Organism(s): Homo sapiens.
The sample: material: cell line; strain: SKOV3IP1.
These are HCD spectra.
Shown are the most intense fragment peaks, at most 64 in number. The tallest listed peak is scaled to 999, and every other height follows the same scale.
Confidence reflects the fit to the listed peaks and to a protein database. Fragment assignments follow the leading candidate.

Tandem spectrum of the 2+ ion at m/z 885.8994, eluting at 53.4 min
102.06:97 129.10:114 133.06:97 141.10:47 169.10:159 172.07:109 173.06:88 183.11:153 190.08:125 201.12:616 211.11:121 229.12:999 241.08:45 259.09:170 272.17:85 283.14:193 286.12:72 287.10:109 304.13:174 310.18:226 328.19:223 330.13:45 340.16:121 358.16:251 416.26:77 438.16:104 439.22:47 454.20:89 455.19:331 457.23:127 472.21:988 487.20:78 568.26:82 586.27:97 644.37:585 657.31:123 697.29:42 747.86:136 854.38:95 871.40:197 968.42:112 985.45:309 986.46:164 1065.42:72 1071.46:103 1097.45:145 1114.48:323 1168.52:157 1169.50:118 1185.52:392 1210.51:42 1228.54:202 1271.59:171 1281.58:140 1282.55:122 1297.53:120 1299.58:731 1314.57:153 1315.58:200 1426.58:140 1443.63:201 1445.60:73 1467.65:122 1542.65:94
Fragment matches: y1 = 133.06 | y2 = 190.08 | y3 = 304.13 | y5 = 472.21 | y9 = 871.40 | y10 = 985.45 | y11 = 1114.48 | y12 = 1185.52 | y13 = 1314.57 | b2 = 229.12 | b3 = 328.19 | b4 = 457.23 | b5 = 586.27 | b6 = 657.31 | b11 = 1228.54 | b12 = 1299.58 | y2-H2O = 172.07 | y2-NH3 = 173.06 | y3-H2O = 286.12 | y3-NH3 = 287.10 | y5-NH3 = 455.19 | y9-NH3 = 854.38 | y10-NH3 = 968.42 | y11-NH3 = 1097.45 | y13-NH3 = 1297.53 | y14-NH3 = 1426.58 | b2-H2O = 211.11 | b3-H2O = 310.18 | b4-H2O = 439.22 | b5-H2O = 568.26 | b12-H2O = 1281.58 | b12-NH3 = 1282.55 | a1 = 102.06 | a2 = 201.12 | a12 = 1271.59 | internal-AP-CO = 141.10 | internal-AP = 169.10 | internal-EE-H2O = 241.08 | internal-EE = 259.09 | internal-PAN = 283.14 | internal-EEA = 330.13 | internal-PANG = 340.16 | internal-VEE = 358.16 | y13+i = 1315.58
Putative peptide: EVVEEAENGRDAPANGN (0.99)
Mods: none; Molecular formula: C70H111N23O31; Mass error: +1.5 ppm; Intensity explained: 78%; Bonds covered: 12 of 16; Protein: Prothymosin alpha (PTMA, P06454); Organism: Homo sapiens; Observed mass: 1769.784 Da